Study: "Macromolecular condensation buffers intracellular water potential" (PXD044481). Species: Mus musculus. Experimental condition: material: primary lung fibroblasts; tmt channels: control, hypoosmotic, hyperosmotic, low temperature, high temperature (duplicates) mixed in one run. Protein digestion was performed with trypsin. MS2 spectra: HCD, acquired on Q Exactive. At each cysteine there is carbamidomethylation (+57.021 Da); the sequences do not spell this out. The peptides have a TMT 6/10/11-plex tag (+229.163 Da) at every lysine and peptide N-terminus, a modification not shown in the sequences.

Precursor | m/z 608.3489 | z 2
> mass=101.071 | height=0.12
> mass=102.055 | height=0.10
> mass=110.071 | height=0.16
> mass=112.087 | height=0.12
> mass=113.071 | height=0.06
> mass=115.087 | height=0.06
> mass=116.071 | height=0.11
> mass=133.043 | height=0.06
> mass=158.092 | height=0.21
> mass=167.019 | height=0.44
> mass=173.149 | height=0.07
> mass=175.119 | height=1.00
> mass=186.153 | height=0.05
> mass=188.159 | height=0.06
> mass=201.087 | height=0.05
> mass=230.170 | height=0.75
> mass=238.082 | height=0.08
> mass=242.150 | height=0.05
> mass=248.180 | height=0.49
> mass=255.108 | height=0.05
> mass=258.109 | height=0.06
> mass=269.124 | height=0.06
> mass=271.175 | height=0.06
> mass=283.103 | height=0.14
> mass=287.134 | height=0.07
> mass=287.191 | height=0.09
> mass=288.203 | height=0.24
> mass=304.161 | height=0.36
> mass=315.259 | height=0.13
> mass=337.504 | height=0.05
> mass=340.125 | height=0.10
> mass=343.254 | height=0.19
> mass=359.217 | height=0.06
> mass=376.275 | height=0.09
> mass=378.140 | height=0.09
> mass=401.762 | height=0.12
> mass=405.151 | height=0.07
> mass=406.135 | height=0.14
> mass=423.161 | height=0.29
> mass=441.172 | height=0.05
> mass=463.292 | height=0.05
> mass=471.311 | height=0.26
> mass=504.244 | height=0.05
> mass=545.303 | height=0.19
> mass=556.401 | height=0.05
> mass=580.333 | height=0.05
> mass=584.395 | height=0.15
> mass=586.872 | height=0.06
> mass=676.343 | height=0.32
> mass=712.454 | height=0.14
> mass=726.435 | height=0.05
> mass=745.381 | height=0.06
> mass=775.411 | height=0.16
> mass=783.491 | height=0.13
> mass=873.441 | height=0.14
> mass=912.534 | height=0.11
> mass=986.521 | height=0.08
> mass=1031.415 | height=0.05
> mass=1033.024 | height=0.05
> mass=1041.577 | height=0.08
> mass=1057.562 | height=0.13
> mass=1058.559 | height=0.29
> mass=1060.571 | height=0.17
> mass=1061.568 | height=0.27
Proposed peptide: LQLQAEER
Probability: 99%
Modified residues: only the fixed ones; Molecular formula: C49[13C]4H91N14[15N]O17; Bond coverage: 7 of 7; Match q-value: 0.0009; Source protein: Fibroblast growth factor 2 (Fgf2, P15655); Location: 61-68
Interpreted peaks: 101.071 -> Imm-Q; 102.055 -> Imm-E; 112.087 -> Imm-R-NH3; 158.092 -> y1-NH3; 175.119 -> y1; 230.170 -> whole tag; 287.134 -> y2-NH3; 304.161 -> y2; 315.259 -> a1; 343.254 -> b1; 471.311 -> b2; 504.244 -> y4; 556.401 -> a3; 584.395 -> b3; 712.454 -> b4; 745.381 -> y6; 783.491 -> b5; 873.441 -> y7; 912.534 -> b6; 1041.577 -> b7